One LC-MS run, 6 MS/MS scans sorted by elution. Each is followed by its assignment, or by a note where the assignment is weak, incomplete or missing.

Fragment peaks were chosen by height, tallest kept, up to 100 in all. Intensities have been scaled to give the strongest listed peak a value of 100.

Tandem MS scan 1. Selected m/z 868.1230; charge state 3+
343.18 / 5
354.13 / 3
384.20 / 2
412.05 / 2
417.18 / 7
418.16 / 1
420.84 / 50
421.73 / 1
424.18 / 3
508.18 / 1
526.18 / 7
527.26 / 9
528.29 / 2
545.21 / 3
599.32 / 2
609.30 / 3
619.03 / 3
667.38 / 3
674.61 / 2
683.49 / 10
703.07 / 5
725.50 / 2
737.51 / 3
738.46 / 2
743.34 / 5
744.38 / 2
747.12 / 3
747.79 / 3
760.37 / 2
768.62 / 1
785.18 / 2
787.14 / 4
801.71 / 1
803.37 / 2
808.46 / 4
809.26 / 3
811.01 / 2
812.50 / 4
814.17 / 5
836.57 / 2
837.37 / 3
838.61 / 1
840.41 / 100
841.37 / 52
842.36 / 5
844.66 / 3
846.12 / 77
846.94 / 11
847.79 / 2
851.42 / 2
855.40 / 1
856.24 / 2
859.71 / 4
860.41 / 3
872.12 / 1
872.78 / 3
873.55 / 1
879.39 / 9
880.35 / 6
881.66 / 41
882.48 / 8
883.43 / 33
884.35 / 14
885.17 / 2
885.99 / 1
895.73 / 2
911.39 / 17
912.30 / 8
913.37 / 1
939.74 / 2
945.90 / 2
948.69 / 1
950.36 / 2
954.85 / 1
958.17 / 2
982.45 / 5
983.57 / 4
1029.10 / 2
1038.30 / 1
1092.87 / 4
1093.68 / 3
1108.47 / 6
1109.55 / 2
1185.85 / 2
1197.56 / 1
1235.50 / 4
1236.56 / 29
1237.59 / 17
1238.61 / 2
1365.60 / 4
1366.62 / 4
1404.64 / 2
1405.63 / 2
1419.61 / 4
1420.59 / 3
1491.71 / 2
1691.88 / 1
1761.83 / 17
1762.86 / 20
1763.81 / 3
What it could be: {"[+229.1629]-LPSPTSAPQQPASQAAPPTQGQGR picked at isotope +1": 0.80, "[+229.1629]-LPSPTSAPQQ[+0.9840]PASQAAPPTQGQGR": 0.05}
Peak identities, assuming the first:
ion	m/z
b1	343.18
y4	417.18
y4 M+1	418.16
y8++	420.84
b3	527.26
b3 M+1	528.29
y5	545.21
y14++	683.49
b5	725.50
y7	743.34
y7 M+1	744.38
b6	812.50
y8	840.41
y8 M+1	841.37
b15++	846.12
b16++	881.66
b7	883.43
b7 M+1	884.35
y9	911.39
y9 M+1	912.30
y10	982.45
b9	1108.47
b9 M+1	1109.55
y12	1197.56
b10	1236.56
b10 M+1	1237.59
y14	1365.60
y14 M+1	1366.62
b12	1404.64
b12 M+1	1405.63
b13	1491.71
b16	1761.83
b16 M+1	1762.86

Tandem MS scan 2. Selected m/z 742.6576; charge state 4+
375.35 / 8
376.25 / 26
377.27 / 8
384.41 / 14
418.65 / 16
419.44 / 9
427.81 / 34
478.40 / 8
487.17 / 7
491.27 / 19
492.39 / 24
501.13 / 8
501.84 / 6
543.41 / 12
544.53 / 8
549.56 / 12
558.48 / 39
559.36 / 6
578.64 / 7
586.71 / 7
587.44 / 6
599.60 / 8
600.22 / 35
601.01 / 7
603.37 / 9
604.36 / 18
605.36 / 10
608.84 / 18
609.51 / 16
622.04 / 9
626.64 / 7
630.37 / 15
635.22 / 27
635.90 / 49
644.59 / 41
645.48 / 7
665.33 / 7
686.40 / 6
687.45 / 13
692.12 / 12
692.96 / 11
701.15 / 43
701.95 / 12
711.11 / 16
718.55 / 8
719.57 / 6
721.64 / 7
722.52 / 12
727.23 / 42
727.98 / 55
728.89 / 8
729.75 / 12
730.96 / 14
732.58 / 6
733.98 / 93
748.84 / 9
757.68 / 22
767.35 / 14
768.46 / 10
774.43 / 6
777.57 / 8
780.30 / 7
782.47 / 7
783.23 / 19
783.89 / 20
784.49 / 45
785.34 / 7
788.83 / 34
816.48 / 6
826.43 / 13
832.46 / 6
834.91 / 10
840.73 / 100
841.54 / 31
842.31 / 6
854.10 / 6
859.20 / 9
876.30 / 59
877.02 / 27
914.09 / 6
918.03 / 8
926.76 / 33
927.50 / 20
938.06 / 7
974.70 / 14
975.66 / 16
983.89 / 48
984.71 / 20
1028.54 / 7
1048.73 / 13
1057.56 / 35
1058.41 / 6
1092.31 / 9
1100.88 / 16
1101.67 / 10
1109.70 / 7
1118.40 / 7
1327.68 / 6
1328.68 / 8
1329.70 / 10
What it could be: {"[+229.1629]-EALSHSFNTAIIPRPEGNAQLDK[+229.1629] picked at isotope +1": 0.45, "[+229.1629]-EALSHSFNTAIIPRPEGN[+0.9840]AQLDK[+229.1629]": 0.30, "[+229.1629]-EALSHSFN[+0.9840]TAIIPRPEGNAQLDK[+229.1629]": 0.10}
Peak identities, assuming the first:
ion	m/z
y1	376.25
y1 M+1	377.27
b5++	384.41
b6++	427.81
y2	491.27
b3	543.41
b8++	558.48
y3-NH3	587.44
y3	604.36
b9++	608.84
b4	630.37
b10++	644.59
b11++	701.15
y11++	727.23
y4	732.58
b12++	757.68
b5	767.35
y12++	783.89
b20+++	788.83
b21+++ or a6	826.43
y13++	840.73
y14++	876.30
y15++	926.76
y7 or y16-H2O++	974.70
y16++	983.89
y17++	1057.56
y18++	1100.88

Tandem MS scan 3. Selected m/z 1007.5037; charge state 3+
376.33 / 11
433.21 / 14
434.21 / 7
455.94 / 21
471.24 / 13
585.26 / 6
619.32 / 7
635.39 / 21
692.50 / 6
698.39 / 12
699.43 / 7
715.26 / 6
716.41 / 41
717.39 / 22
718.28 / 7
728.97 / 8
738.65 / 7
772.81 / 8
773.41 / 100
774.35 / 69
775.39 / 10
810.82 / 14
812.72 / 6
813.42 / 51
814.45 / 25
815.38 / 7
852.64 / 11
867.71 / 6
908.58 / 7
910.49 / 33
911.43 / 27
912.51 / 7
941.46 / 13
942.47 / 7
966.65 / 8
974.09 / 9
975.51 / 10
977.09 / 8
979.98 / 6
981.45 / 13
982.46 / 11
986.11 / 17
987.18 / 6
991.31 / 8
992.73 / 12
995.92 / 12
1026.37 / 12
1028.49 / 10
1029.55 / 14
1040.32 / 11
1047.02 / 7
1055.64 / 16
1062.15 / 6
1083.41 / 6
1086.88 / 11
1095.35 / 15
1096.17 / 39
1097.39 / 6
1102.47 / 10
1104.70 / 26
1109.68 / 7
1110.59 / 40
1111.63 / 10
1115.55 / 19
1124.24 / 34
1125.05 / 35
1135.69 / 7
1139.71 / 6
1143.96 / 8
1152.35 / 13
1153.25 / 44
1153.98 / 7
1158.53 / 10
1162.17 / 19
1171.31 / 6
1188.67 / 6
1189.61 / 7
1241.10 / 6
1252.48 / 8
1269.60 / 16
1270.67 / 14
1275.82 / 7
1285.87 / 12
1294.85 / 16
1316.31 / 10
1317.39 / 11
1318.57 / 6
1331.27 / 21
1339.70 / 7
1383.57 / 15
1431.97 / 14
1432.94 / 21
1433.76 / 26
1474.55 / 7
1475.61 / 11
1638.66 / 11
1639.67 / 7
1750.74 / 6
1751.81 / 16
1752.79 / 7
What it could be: {"[+229.1629]-IQNLDQ[+0.9840]SC[+57.0215]QGTYIC[+57.0215]QAHGPWGK[+229.1629]": 0.40, "[+229.1629]-IQNLDQSC[+57.0215]Q[+0.9840]GTYIC[+57.0215]QAHGPWGK[+229.1629]": 0.25, "[+229.1629]-IQNLDQSC[+57.0215]QGTYIC[+57.0215]Q[+0.9840]AHGPWGK[+229.1629]": 0.10, "[+229.1629]-IQNLDQSC[+57.0215]QGTYIC[+57.0215]QAHGPWGK[+229.1629] picked at isotope +1": 0.05}
Peak identities, assuming the first:
ion	m/z
y1	376.33
y2	433.21
y6++	455.94
b2	471.24
b3	585.26
y3	619.32
y9++	635.39
b4	698.39
y4	716.41
y4 M+1	717.39
y5	773.41
b12-H2O++	810.82
b5	813.42
b5 M+1	814.45
y13++	852.64
y6	910.49
y7	981.45
b7	1029.55
y16++	1040.32
b16-H2O++	1047.02
y17++	1104.70
y8	1109.68
b17-H2O++	1115.55
b17++	1124.24
b18-H2O++	1143.96
b18++	1153.25
y18++	1162.17
b8	1189.61
y9	1269.60
y9 M+1	1270.67
y20++	1275.82
b20++	1294.85
y21++	1339.70
b11	1475.61
b12	1638.66
b12 M+1	1639.67
b13	1751.81
b13 M+1	1752.79

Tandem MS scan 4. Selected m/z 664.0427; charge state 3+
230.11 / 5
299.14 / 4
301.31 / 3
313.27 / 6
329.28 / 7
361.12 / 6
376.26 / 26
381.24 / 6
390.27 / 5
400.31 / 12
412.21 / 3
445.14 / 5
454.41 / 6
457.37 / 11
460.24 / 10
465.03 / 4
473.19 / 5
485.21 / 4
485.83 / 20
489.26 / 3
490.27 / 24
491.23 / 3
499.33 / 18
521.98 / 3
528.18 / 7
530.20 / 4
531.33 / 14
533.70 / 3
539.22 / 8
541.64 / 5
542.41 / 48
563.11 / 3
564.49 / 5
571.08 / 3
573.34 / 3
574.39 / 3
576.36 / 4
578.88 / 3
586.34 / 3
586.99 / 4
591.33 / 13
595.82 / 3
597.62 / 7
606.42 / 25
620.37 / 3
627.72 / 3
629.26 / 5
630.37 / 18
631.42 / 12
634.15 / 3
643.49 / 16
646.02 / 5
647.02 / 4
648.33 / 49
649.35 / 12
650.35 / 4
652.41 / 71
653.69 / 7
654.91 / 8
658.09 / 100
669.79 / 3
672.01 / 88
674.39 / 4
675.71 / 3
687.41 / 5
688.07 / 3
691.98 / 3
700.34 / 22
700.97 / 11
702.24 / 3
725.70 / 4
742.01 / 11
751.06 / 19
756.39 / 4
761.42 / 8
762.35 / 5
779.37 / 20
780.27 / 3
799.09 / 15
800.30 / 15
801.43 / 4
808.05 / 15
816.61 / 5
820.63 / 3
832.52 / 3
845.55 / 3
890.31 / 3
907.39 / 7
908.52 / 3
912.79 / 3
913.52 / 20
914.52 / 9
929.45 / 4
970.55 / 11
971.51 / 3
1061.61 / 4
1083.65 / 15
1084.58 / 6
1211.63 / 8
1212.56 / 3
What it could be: {"[+229.1629]-EGR[+0.9840]NIIGLQMGTNK[+229.1629]": 0.85, "[+229.1629]-EGRN[+0.9840]IIGLQMGTNK[+229.1629]": 0.10}
Peak identities, assuming the first:
ion	m/z
y1	376.26
b6++	457.37
b7++	485.83
y2	490.27
y2 M+1	491.23
y8++	539.22
b8++	542.41
y3	591.33
y9++	595.82
b9++	606.42
y4-H2O	630.37
y10-H2O++	643.49
y4	648.33
y4 M+1	649.35
y10++	652.41
precursor-H2O+++	658.09
b10++	672.01
b4	687.41
b11++ or y11-H2O++	700.34
b12-H2O++	742.01
b12++	751.06
y5-H2O	761.42
y5	779.37
y5 M+1	780.27
b13-H2O++	799.09
b13++	808.05
y13++	816.61
y6	907.39
y6 M+1	908.52
b6	913.52
b6 M+1	914.52
b7	970.55
b7 M+1	971.51
b8	1083.65
b8 M+1	1084.58
b9	1211.63
b9 M+1	1212.56

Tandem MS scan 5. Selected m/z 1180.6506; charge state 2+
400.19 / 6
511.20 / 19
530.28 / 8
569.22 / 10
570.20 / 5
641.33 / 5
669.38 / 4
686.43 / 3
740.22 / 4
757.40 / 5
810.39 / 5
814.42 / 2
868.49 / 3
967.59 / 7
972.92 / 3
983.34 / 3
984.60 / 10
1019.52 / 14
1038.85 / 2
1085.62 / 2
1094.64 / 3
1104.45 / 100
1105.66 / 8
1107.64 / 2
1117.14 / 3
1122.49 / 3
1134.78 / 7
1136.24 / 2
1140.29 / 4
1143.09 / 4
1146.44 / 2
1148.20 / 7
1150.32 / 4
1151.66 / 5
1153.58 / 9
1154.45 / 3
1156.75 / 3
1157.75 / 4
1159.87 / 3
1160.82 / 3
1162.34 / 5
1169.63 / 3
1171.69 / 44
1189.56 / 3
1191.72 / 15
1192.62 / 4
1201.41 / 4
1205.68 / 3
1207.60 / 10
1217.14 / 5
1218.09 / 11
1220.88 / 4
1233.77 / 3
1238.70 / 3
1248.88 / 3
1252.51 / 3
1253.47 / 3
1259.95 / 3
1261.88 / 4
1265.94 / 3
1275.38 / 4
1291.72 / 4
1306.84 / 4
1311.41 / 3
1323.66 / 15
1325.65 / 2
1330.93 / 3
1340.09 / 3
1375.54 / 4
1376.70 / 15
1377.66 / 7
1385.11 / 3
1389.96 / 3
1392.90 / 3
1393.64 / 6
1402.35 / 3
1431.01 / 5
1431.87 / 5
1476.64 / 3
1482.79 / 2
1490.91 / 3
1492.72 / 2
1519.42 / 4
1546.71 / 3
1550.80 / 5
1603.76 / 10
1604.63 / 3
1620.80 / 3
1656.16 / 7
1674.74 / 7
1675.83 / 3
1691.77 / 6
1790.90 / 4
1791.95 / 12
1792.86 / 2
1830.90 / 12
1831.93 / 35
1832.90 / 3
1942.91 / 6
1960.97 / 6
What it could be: {"[+229.1629]-GLP[+15.9949]GVAGAVGEP[+15.9949]GPLGIAGP[+15.9949]P[+15.9949]GAR": 0.35}
Peak identities:
ion	m/z
b2	400.19
y5-H2O	511.20
y6-NH3	569.22
a5	641.33
b5	669.38
y9-NH3	810.39
b8	868.49
b9	967.59
y11-H2O	1019.52
y12	1094.64
b11	1153.58
b11 M+1	1154.45
precursor-H2O++	1171.69
y13-H2O	1189.56
y13	1207.60
a12	1238.70
b13	1323.66
y15-NH3	1376.70
y15-NH3 M+1	1377.66
y15	1393.64
y16	1492.72
y17-NH3	1546.71
y18-NH3	1603.76
y18-NH3 M+1	1604.63
y18	1620.80
y19	1691.77
y20	1790.90
y21-NH3	1830.90
b19	1831.93
b19 M+1	1832.90
y22-H2O	1942.91
y22	1960.97

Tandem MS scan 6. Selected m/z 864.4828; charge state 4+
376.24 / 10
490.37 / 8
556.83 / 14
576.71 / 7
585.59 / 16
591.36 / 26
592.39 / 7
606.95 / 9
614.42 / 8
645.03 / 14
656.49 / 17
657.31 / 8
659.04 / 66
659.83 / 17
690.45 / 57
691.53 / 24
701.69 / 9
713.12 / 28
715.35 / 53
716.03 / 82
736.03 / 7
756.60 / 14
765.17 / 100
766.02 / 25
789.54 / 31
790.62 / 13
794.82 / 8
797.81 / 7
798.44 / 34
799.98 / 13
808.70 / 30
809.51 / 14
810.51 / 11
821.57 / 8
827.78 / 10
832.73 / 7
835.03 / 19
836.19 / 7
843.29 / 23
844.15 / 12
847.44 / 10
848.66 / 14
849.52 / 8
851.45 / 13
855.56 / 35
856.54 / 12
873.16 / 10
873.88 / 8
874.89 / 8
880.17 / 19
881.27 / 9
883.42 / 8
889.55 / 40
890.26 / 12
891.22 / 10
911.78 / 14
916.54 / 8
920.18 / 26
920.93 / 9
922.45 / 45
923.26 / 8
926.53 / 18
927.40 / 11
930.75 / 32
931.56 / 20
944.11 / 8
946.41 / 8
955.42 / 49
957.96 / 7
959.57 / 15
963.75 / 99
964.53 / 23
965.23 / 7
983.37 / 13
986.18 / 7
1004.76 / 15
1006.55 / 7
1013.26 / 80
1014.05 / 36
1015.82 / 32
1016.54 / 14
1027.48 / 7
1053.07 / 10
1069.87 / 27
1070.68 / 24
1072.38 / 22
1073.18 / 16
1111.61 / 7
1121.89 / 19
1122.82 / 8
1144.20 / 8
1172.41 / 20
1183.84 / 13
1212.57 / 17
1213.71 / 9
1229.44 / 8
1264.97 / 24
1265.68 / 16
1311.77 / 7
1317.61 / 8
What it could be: {"[+229.1629]-REVPVASGSGFIVSEDGLIVTNAHVVTNK[+229.1629] picked at isotope +1": 0.85}
Peak identities:
ion	m/z
y1	376.24
y2	490.37
b10++	585.59
y3	591.36
y3 M+1	592.39
b3	614.42
b11++	659.04
y4	690.45
y4 M+1	691.53
y11++	713.12
b12++	715.35
b13++	765.17
y5	789.54
y5 M+1	790.62
b14++	808.70
y14++	855.56
b15++	873.16
b24+++	889.55
y15++	920.18
b25+++	922.45
y6	926.53
y6 M+1	927.40
b16++	930.75
b26+++	955.42
y16++	963.75
b18-H2O++	1006.55
y17++	1013.26
b18++	1015.82
y18++	1069.87
b19++	1072.38
y8	1111.61
b20++	1121.89
y9	1212.57
y9 M+1	1213.71
b22++	1229.44
b23++	1264.97
y10	1311.77

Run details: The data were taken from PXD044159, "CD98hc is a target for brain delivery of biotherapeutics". The sample was prepared from Homo sapiens. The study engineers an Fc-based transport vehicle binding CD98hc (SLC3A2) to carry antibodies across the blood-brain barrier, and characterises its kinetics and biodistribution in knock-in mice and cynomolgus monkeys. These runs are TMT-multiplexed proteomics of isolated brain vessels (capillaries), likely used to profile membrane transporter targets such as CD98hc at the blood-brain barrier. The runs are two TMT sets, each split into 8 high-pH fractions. The peptides come from proteins digested with trypsin. The peptide ions were fragmented by CID; the mass spectrometer was Orbitrap Fusion. MS2 resolution: low (0.5 m/z tolerance).